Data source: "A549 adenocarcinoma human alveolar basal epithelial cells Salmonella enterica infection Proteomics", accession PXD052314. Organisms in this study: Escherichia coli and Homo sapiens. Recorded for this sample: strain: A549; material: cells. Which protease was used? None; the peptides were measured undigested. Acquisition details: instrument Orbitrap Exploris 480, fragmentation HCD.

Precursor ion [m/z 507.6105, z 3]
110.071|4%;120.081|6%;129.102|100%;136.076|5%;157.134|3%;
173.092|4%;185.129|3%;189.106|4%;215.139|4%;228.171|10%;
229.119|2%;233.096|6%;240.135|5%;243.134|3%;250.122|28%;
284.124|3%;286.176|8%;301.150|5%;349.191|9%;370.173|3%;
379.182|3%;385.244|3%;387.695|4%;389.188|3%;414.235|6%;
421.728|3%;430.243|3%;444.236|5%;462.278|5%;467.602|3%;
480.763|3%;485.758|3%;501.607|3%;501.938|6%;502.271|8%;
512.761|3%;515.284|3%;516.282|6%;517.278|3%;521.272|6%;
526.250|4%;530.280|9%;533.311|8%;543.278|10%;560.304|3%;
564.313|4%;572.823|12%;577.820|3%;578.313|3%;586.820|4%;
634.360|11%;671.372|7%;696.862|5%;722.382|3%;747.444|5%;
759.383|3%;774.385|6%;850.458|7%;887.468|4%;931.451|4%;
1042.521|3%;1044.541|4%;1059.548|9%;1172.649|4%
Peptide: KGDIEKCLTAIVKC [99%]
PTMs: none | Calculated mass: 1519.8102 Da | Error: -0.4 ppm | Share of listed intensity explained: 58% | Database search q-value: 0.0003 | Source protein: Annexin A1 (ANXA1, P04083) | Observed mass: 1519.810 Da
Annotation:
* 250.122 = y_2
* 349.191 = y_3
* 462.278 = y_4
* 533.311 = y_5
* 634.360 = y_6
* 747.444 = y_7
* 850.458 = y_8
* 696.862 = y_13²⁺
* 301.150 = b_3
* 414.235 = b_4
* 543.278 = b_5
* 671.372 = b_6
* 774.385 = b_7
* 387.695 = b_7²⁺
* 887.468 = b_8
* 444.236 = b_8²⁺
* 1059.548 = b_10
* 530.280 = b_10²⁺
* 586.820 = b_11²⁺
* 233.096 = y_2-NH3
* 516.282 = y_5-NH3
* 284.124 = b_3-NH3
* 526.250 = b_5-NH3
* 379.182 = b_7-NH3²⁺
* 485.758 = b_9-H2O²⁺
* 1042.521 = b_10-NH3
* 521.272 = b_10-H2O²⁺
* 577.820 = b_11-H2O²⁺
* 578.313 = b_11-NH3²⁺
* 515.284 = a_5
* 501.607 = precursor-H2O³⁺
* 501.938 = precursor-NH3³⁺
* 157.134 = int(AI-CO)
* 173.092 = int(TA)
* 185.129 = int(AI)
* 215.139 = int(LT)
* 228.171 = int(VK)
* 229.119 = int(DI)
* 243.134 = int(IE)
* 286.176 = int(LTA)
* 385.244 = int(TAIV)
* 389.188 = int(CLTA)
* 502.271 = precursor-NH3³⁺+i